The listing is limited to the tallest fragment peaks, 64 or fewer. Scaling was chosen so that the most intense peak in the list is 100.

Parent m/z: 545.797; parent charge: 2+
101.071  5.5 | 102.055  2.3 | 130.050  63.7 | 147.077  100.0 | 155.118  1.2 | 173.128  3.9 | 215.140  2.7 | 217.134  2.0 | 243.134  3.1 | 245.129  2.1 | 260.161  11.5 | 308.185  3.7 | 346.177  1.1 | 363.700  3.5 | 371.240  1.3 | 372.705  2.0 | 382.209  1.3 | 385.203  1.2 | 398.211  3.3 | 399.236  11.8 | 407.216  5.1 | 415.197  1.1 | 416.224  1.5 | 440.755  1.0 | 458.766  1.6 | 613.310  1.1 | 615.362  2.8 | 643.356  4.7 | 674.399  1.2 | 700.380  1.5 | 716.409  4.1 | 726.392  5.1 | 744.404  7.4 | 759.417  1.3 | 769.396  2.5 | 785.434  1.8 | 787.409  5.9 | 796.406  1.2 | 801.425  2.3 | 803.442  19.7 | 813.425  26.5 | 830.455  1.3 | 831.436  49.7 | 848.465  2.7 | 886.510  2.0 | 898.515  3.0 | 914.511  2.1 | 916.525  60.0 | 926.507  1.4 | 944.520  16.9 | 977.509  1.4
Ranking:
1) LERPFTSIQ [very high]
Chemical formula: C49H79N13O15
Monoisotopic mass: 1089.5819 Da
Bonds covered: 7 of 8
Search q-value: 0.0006
Source protein: Serine-repeat antigen protein 6 (SERA6, Q9TY96)
Position in protein: 282-290
Organism: Plasmodium falciparum
Stretches of unproven order: P4-F5
Annotation: 101.071 Q immonium; 102.055 E immonium; 130.050 y1-NH3; 147.077 y1; 215.140 a2; 217.134 int PF-CO; 243.134 b2; 245.129 int PF; 260.161 y2; 346.177 int PFT; 363.700 b6-H2O^2; 371.240 a3; 372.705 b6^2; 382.209 b3-NH3; 399.236 b3; 407.216 b7-H2O^2; 416.224 b7^2; 615.362 a5; 643.356 b5; 716.409 a6; 726.392 b6-H2O; 744.404 b6; 803.442 a7; 813.425 b7-H2O; 830.455 y7-H2O; 831.436 b7; 848.465 y7; 916.525 a8; 926.507 b8-H2O; 944.520 b8; 977.509 y8

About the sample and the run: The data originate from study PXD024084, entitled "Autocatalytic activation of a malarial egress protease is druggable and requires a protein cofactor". The specimen is from Plasmodium falciparum 3D7. Sample details: material: schizonts (in human erythrocytes); extract: anti-HA immunoprecipitate, SDS-PAGE gel band; fraction: gel band A. The peptides result from digestion with trypsin. Fragment spectra were generated by HCD and measured on Orbitrap Fusion Lumos.